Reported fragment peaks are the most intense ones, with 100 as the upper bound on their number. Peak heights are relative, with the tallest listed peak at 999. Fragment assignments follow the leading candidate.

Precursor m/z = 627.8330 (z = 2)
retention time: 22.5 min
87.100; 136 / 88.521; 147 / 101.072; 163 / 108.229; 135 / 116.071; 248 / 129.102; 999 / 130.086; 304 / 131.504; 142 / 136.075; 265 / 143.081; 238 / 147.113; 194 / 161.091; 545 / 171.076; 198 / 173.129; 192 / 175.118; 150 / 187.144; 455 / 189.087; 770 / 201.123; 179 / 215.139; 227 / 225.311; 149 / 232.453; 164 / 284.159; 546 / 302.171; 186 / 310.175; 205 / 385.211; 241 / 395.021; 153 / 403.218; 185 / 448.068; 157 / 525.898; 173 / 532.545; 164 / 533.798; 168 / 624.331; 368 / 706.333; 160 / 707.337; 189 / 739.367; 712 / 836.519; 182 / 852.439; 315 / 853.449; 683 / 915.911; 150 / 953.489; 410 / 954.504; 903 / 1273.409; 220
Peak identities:
- y1, 147.113
- y2, 310.175
- y5, 624.331
- y6, 739.367
- y7, 852.439
- y8, 953.489
- y9^2, 533.798
- b2, 189.087
- b3, 302.171
- b4, 403.218
- y1-H2O, 129.102
- y1-NH3, 130.086
- b2-H2O, 171.076
- b3-H2O, 284.159
- b4-H2O, 385.211
- a2, 161.091
- internal-SL-CO, 173.129
- internal-LT-CO, 187.144
- internal-SL, 201.123
- internal-LT, 215.139
- imm(Y), 136.075
Top hit: TSLTIDGEKYK
Confidence: 99%
Formula: C55H91N13O20 | Mass error: +0.9 ppm | Matched intensity: 61% | Bond coverage: 7 of 10 | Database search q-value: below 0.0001 | Source protein: LOW QUALITY PROTEIN: apolipophorins-like (LOC103505251, A0A3Q0IJI9) | Location: 1133-1143 | Species: Diaphorina citri | Observed mass: 1253.651 Da

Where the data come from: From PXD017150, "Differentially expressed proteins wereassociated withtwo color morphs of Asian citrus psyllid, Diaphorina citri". The sample was obtained from Diaphorina citri. The enzyme used for digestion was trypsin. Which instrument? Q Exactive.